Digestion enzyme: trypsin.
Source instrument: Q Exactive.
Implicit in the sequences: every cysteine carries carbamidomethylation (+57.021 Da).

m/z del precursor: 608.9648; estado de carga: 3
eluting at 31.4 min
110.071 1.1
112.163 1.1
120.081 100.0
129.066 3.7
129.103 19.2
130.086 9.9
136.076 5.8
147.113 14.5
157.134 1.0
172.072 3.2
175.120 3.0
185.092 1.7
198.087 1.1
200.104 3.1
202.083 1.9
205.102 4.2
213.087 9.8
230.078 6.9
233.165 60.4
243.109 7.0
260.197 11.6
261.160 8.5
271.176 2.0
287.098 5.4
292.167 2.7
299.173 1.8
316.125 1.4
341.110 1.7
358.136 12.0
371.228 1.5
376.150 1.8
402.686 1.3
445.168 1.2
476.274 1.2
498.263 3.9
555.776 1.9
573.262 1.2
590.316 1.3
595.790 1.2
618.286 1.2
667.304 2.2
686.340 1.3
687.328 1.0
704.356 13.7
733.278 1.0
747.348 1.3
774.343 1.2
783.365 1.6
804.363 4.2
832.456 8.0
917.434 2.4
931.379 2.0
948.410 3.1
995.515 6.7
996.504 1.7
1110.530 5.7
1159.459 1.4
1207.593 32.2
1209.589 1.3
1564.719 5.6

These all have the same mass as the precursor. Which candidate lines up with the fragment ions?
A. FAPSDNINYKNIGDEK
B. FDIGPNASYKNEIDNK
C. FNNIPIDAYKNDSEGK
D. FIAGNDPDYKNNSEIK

FIAGNDPDYKNNSEIK, candidate D.

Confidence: 99%
Peak identities: {"120.081": "imm. F", "129.066": "int AG", "129.103": "y(1)-H2O+", "130.086": "y(1)-NH3+", "136.076": "imm. Y", "147.113": "y(1)+", "172.072": "int GN", "185.092": "int DP-CO", "202.083": "int NS", "213.087": "int DP", "230.078": "int ND", "233.165": "a(2)+", "243.109": "int AGN", "260.197": "y(2)+", "261.160": "b(2)+", "287.098": "int GND", "292.167": "int YK", "316.125": "int NNS", "358.136": "int AGND", "371.228": "y(3)-H2O+", "376.150": "int PDY", "445.168": "int NNSE", "476.274": "y(4)+", "498.263": "y(8)++", "555.776": "y(9)++", "590.316": "y(5)+", "595.790": "y(10)-NH3++", "618.286": "b(6)+", "686.340": "y(6)-H2O+", "687.328": "y(6)-NH3+", "704.356": "y(6)+", "747.348": "y(13)++", "774.343": "b(14)-H2O++", "832.456": "y(7)+", "995.515": "y(8)+", "1207.593": "y(10)+", "1564.719": "y(14)+"}